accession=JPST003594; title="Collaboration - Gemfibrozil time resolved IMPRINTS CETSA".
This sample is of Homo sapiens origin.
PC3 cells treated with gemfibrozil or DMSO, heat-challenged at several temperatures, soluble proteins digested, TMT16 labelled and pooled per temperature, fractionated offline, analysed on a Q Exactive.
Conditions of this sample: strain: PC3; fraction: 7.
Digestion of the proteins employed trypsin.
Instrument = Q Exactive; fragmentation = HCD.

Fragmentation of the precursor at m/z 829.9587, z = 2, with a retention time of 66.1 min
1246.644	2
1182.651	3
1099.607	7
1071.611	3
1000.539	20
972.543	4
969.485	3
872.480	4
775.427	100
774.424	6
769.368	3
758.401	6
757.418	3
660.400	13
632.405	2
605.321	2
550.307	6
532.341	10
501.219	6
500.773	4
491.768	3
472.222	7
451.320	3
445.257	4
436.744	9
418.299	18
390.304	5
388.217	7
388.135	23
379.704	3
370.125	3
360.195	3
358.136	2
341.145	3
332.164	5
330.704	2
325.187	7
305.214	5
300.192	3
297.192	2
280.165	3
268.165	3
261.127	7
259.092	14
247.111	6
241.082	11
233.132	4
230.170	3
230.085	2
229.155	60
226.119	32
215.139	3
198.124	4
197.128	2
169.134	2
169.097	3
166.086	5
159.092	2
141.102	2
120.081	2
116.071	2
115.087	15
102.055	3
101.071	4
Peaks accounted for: 101.071 Imm-Q, 141.102 AP-CO internal, 169.097 AP internal, 198.124 PQ-CO internal, 226.119 PQ internal, 229.155 y(2), 233.132 M[+15.9949]L-CO internal, 247.111 VM[+15.9949] internal, 261.127 M[+15.9949]L internal, 300.192 y(3), 305.214 tag ion, 325.187 PQV internal, 332.164 M[+15.9949]LA internal, 341.145 QDP internal, 358.136 NQD internal, 360.195 VM[+15.9949]L internal, 390.304 a(1), 418.299 b(1), 472.222 PQVM[+15.9949] internal, 532.341 b(2), 632.405 a(3), 660.400 b(3), 757.418 b(4)-H2O, 758.401 b(4)-NH3, 775.427 b(4), 872.480 b(5), 972.543 a(6), 1000.539 b(6), 1071.611 a(7), 1099.607 b(7), 1182.651 b(8)-CH4SO, 1246.644 b(8)
Best match: [+304.2071]-INQDPQVM[+15.9949]LAPL, high, 99%
PTMs: a TMTpro tag on the N-terminus and oxidation on M8
Elemental formula: C67[13C]7H124N16[15N]2O22S
Mass error: -0.3 ppm
Share of listed intensity explained: 68%
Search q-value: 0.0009
Neutral mass: 1657.903 Da
Termini: one end was not made by the enzyme
Order not fixed by the main ion series: P11-L12